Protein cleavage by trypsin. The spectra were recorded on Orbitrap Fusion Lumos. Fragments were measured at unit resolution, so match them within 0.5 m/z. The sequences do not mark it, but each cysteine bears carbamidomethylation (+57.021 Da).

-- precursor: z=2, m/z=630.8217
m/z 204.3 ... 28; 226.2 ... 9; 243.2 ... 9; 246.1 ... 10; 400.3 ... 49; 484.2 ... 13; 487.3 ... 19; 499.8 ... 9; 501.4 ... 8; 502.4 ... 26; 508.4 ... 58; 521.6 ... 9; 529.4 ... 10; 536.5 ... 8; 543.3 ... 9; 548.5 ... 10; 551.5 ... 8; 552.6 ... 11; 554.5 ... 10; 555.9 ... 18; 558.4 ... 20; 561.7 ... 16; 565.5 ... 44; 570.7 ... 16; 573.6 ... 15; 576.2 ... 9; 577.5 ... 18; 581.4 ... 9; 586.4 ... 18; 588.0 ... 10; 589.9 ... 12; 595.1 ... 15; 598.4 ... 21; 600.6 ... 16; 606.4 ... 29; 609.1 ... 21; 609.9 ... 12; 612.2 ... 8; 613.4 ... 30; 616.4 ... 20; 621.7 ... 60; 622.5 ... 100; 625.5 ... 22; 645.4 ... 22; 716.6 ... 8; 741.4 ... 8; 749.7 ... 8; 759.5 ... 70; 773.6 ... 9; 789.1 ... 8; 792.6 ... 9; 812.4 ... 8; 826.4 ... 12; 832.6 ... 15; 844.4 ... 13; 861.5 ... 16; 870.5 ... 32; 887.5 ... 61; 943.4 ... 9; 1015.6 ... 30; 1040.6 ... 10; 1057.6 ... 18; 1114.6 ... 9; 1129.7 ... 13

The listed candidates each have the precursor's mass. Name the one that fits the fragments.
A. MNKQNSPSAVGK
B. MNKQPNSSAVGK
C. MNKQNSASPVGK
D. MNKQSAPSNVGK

C = MNKQNSASPVGK.

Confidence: 99%
Assignments: y2 at 204.3 | y4 at 400.3 | y5 at 487.3 | y6 at 558.4 | y7 at 645.4 | y8 at 759.5 | y9 at 887.5 | y10 at 1015.6 | y10²⁺ at 508.4 | y11 at 1129.7 | y11²⁺ at 565.5 | b2 at 246.1 | b4 at 502.4 | b5 at 616.4 | b8 at 861.5 | b10 at 1057.6 | b11 at 1114.6 | y8-H2O at 741.4 | y9-NH3 at 870.5 | b5-H2O at 598.4 | b8-NH3 at 844.4 | b10-NH3 at 1040.6 | parent-H2O²⁺ at 621.7